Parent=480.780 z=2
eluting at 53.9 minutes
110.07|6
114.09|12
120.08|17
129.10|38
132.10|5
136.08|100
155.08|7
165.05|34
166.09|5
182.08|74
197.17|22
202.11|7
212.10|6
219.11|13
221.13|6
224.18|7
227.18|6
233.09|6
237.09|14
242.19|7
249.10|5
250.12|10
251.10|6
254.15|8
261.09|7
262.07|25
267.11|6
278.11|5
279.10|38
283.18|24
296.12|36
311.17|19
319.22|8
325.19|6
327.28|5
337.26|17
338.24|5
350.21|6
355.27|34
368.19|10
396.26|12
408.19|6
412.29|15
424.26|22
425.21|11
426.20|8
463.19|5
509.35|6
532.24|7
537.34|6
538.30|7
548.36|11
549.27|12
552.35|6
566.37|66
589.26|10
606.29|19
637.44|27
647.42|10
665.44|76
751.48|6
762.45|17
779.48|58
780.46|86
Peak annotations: 136.08 = imm. Y; 155.08 = internal GP; 182.08 = y1+; 212.10 = internal GPG; 224.18 = b2-H2O+; 227.18 = internal LL; 242.19 = b2+; 254.15 = internal PGV; 278.11 = y2-H2O+; 279.10 = y2-NH3+; 296.12 = y2+; 311.17 = internal GPGV; 325.19 = internal LGPG; 327.28 = a3+; 337.26 = b3-H2O+; 338.24 = b3-NH3+; 355.27 = b3+; 368.19 = internal PGVN; 412.29 = b4+; 509.35 = b5+; 532.24 = y5-NH3+; 548.36 = b6-H2O+; 549.27 = y5+; 566.37 = b6+; 589.26 = y6-NH3+; 606.29 = y6+; 637.44 = a7+; 647.42 = b7-H2O+; 665.44 = b7+; 751.48 = a8+; 762.45 = b8-NH3+; 779.48 = b8+
Likeliest peptide: KLLGPGVNY
Confidence: near certain, 99%
Elemental formula: C45H73N11O12
Intensity explained: 62%
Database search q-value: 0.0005
Source protein: Signal transducer and activator of transcription 3 (STAT3, P40763)
Residues: 531-539
Taxon: Homo sapiens
Measured neutral mass: 959.545 Da
Residues whose order the peaks leave open: K1-L2

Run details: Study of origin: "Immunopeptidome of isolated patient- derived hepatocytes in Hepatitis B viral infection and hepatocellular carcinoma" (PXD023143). Material from Homo sapiens was analysed. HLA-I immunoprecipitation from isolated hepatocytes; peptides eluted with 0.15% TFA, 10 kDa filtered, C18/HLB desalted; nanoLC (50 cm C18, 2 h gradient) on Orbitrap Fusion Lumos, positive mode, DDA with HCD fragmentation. Conditions of this sample: extract: HLA-I bound peptides (immunoprecipitation). Data were acquired on peptides that had not been treated with a protease. The instrument was Orbitrap Fusion Lumos, and the fragmentation method was HCD.